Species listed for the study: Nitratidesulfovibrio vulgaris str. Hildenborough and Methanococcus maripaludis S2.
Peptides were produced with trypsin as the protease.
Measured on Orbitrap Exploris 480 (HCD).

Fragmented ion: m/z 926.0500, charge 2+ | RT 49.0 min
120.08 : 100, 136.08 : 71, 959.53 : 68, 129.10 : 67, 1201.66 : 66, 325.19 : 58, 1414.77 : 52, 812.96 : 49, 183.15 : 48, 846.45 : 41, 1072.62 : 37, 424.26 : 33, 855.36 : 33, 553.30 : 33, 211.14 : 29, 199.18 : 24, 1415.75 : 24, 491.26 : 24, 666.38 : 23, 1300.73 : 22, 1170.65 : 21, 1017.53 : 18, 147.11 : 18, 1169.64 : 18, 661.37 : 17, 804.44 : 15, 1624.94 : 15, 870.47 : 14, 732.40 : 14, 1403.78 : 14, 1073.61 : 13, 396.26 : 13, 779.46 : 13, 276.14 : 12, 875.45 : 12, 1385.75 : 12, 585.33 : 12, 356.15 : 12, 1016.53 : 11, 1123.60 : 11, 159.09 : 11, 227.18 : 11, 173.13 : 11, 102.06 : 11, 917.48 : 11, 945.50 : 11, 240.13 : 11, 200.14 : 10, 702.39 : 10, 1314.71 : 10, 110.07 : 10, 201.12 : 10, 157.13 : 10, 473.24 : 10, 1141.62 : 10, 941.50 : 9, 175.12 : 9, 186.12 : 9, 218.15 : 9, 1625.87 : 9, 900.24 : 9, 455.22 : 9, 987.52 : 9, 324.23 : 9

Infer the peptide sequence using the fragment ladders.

The neutral mass calculated from the precursor m/z 926.0500 and charge 2+ is 1850.085 Da.

Starting from water plus a proton (19.018), the y series reads from the C-terminus:
y1 147.11: +128.09 = K
y2 218.15: +71.04 = A
y4 491.26: +273.11 = a gap that could be S + W
y6 661.37: +170.11 = a gap that could be A + V, or G + L/I
y7 732.40: +71.03 = A
y8 846.45: +114.05 = N
y9 959.53: +113.08 = L/I
y10 1072.62: +113.09 = L/I
y11 1201.66: +129.04 = E
y12 1300.73: +99.07 = V
y13 1414.77: +114.04 = N
Remainder from the last y ion to MH+: 436.32 = residues not identified by this step

b ladder, read from the N-terminal end, beginning with a proton (1.007):
b2 227.18: +226.17 = a mass that would fit L/I + L/I
b3 324.23: +97.05 = P
b 779.46: +455.23 = residues not identified by this step

Across the two ladders, b 324.23 to the complement of y 1414.77: 113.10 = L/I

Combined: {226.17}PLNVELLNA{170.11}{273.11}AK. These steps give only the mass of each gap. Any L could be I.

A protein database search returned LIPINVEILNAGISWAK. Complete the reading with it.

LI accounts for the 226.17 gap (calc. 226.168).
GI accounts for the 170.11 gap (calc. 170.106).
SW accounts for the 273.11 gap (calc. 273.111).
Peptide mass: 1850.067 Da (calculated).

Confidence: 0.99
Fragment assignments: imm E (102.06), y1-H2O (129.10), y1 (147.11), imm W (159.09), a2 (199.18), y2-H2O (200.14), y2-NH3 (201.12), y2 (218.15), b2 (227.18), b3 (324.23), int(PIN) (325.19), int(PINV) (424.26), y4 (491.26), int(PINVE) (553.30), y6 (661.37), int(PINVEI) (666.38), y7 (732.40), b7 (779.46), y15-NH3²⁺ (804.44), y15²⁺ (812.96), y8 (846.45), y9 (959.53), y10 (1072.62), y11 (1201.66), y12 (1300.73), y13 (1414.77), y15 (1624.94)